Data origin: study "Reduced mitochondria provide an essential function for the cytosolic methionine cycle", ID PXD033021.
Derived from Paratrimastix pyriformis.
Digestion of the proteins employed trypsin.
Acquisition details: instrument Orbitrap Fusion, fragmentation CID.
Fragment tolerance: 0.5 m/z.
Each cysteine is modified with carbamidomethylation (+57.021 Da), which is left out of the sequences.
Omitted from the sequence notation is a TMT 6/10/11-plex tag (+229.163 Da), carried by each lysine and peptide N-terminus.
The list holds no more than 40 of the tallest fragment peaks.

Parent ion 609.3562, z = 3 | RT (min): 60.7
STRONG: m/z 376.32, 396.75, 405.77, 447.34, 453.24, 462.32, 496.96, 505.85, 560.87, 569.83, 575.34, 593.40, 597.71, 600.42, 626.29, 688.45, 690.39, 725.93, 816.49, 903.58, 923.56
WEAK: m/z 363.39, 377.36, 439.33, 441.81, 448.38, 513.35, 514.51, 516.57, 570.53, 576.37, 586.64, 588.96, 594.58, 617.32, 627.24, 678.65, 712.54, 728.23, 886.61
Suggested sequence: AAHAETISQIQAK
Confidence: 99%
Also possible: none
Mods: only the fixed ones
Calculated mass: 1825.0463 Da
Precursor mass error: +0.2 ppm
Matched intensity: 80%
Bond coverage: 8 of 12
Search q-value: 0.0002
From protein: E3 ubiquitin-protein ligase HECTD1 (PAPYR_9172, A0ABQ8UEP8)
Protein positions: 252-264
Organism: Paratrimastix pyriformis
Observed mass: 1825.047 Da
Fragment annotation: 376.32 (y1), 377.36 (y1 M+1), 396.75 (b6-H2O++), 405.77 (b6++), 447.34 (y2), 448.38 (y2 M+1), 453.24 (b7-H2O++), 462.32 (b7++), 496.96 (b8-H2O++), 505.85 (b8++), 560.87 (b9-H2O++), 569.83 (b9++), 575.34 (y3), 576.37 (y3 M+1), 617.32 (b10-H2O++), 626.29 (b10++), 688.45 (y4), 690.39 (b11++), 725.93 (b12++), 728.23 (y11++), 816.49 (y5), 886.61 (y6-NH3), 903.58 (y6), 923.56 (b7)